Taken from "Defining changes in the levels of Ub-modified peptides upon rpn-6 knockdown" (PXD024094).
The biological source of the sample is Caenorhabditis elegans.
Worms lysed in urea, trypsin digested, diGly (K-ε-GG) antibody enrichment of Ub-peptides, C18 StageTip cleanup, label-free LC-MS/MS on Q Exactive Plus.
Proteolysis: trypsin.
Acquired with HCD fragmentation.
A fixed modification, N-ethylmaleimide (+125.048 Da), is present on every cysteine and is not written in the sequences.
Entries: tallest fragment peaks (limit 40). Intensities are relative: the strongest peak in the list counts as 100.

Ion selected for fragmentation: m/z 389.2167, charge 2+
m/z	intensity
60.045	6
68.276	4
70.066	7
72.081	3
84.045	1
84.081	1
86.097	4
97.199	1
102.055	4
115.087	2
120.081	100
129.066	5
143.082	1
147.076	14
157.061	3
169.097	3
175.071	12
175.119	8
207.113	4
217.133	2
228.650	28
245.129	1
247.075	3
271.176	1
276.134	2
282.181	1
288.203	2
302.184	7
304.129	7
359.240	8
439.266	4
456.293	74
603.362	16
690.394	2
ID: SSFPALR
Assignment confidence: very strong
Calculated monoisotopic mass: 776.4181 Da
Error: +1.0 ppm
Matched intensity: 91%
Bond coverage: 6 of 6
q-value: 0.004
Source protein: Vitellogenin-6 (vit-6, P18948)
Position in protein: 474-480
Organism: Caenorhabditis elegans
Measured neutral mass: 776.419 Da
Peptide ends: one end was not made by the enzyme
Order taken from the database: none
Annotated peaks: 120.081 imm F, 456.293 y(4)+, 228.650 y(4)++, 603.362 y(5)+, 147.076 a(2)+, 175.071 b(2)+, 359.240 y(3)+, 175.119 y(1)+, 304.129 b(3)-H2O+, 302.184 y(5)++, 70.066 imm P, 60.045 a(1)+, 439.266 y(4)-NH3+, 86.097 imm L/I, 157.061 b(2)-H2O+, 169.097 int. PA, 690.394 y(6)+, 288.203 y(2)+, 217.133 int. FP-CO, 271.176 y(2)-NH3+, 282.181 int. PAL, 245.129 int. FP